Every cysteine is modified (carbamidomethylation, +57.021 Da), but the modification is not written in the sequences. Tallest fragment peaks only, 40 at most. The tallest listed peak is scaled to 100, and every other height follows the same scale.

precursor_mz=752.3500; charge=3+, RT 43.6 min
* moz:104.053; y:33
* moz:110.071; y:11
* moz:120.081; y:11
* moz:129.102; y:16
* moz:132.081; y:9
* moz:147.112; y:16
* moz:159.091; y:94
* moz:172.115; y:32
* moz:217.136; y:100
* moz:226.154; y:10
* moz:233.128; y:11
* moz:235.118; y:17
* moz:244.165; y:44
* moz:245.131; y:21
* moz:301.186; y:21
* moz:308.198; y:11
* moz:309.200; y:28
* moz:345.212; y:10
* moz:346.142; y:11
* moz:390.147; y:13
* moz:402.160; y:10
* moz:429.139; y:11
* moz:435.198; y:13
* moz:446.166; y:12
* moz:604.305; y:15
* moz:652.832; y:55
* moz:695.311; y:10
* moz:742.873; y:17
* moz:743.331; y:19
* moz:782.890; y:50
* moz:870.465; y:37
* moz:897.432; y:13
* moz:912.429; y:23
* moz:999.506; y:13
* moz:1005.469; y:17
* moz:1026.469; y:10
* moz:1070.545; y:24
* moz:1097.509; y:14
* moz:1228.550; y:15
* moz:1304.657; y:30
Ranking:
  MLWGSDPYPHAEPQQATTPK picked at isotope +1 | 90%
Modified residues: none | Formula: C101H148N26O31S | Monoisotopic mass: 2253.0525 Da | Share of listed intensity explained: 72% | Order not fixed by the main ion series: M1-L2, G4-D6, P7-Y8, P13-T17
Peak identities: imm(M) (104.053) | imm(H) (110.071) | y1-H2O (129.102) | y1 (147.112) | imm(W) (159.091) | a2 (217.136) | y2-H2O (226.154) | internal-PH (235.118) | y2 (244.165) | b2 (245.131) | y3 (345.212) | internal-PHAE (435.198) | internal-WGSD (446.166) | y11^2+ (604.305) | y12^2+ (652.832) | internal-PYPHAE (695.311) | y14^2+ (782.890) | y8 (870.465) | y17^2+ (912.429) | y9 (999.506) | y18^2+ (1005.469) | y10 (1070.545) | y12 (1304.657)

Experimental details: The material is from Homo sapiens. Experimental condition: strain: HEK293; material: cells; extract: total proteome; method: SILAC labelling; fraction: 03. The proteins were cleaved with trypsin. The data were collected using HCD fragmentation.